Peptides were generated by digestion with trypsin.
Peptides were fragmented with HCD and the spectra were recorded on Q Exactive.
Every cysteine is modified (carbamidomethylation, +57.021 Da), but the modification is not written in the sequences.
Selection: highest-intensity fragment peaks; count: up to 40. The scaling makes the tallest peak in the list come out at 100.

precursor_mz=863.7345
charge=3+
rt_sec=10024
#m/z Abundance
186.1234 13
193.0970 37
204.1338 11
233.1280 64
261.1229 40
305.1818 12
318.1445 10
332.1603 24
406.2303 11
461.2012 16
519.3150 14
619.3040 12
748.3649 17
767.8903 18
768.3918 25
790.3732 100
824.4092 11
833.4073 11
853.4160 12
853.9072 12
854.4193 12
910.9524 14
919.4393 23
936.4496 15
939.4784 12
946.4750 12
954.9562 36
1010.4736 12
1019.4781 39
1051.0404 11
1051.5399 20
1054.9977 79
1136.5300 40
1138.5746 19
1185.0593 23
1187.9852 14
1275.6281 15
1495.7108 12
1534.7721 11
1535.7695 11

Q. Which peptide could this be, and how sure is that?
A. GYPYAEADQVGYHAQSAFDLTTGK, probability 99%

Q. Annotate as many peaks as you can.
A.
- 790.37: y22+++
- 1055.00: y20++
- 233.13: internal YP-CO
- 1136.53: y21++
- 261.12: internal YP
- 1019.48: y19++
- 193.10: a2
- 954.96: y18++
- 332.16: internal PYA
- 1185.06: y22++
- 919.44: y17++
- 1138.57: y11
- 748.36: y14++
- 461.20: internal PYAE
- 1275.63: y12
- 519.32: y5
- 186.12: y2-H2O
- 939.48: y9
- 1010.47: y19-H2O++
- 305.18: y3
- 853.42: y16-NH3++
- 1495.71: y14
- 204.13: y2
- 406.23: y4
- 318.14: b3